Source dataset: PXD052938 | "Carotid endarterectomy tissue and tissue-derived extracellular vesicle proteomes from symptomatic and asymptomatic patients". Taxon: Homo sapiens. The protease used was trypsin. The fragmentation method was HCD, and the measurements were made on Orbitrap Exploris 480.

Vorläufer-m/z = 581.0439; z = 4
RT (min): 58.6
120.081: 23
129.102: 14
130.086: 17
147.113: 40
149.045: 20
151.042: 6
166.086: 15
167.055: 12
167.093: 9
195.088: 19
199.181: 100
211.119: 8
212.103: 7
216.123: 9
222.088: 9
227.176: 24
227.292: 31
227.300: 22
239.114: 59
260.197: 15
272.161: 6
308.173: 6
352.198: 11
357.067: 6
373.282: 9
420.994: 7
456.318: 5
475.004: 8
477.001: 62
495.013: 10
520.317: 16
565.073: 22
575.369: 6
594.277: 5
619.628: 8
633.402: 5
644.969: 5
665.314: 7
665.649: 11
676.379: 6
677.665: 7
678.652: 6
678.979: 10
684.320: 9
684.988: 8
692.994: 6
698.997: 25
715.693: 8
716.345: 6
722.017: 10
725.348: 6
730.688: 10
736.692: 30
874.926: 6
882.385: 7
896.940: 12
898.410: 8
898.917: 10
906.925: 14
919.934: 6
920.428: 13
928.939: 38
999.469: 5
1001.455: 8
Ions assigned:
- 147.113: y1
- 260.197: y2
- 373.282: y3
- 520.317: y4
- 633.402: y5
- 999.469: y8
- 928.939: y16^2
- 665.314: y17^3
- 698.997: y18^3
- 736.692: y19^3
- 227.176: b2
- 676.379: b6
- 129.102: y1-H2O
- 130.086: y1-NH3
- 456.318: y4-CH4SO
- 919.934: y16-H2O^2
- 920.428: y16-NH3^2
- 199.181: a2
- 211.119: int(TH-CO)
- 212.103: int(PN)
- 239.114: int(TH)
- 352.198: int(ITH)
- 120.081: imm. F
- 665.649: y17^3 M+1
Sequences that fit: {"IITHPNFNGNTLDNDIM(+15.99)LIK with a sodium ion in place of a proton (+21.982 Da); the site is not settled": "90%"}
From protein: Trypsin (P00761)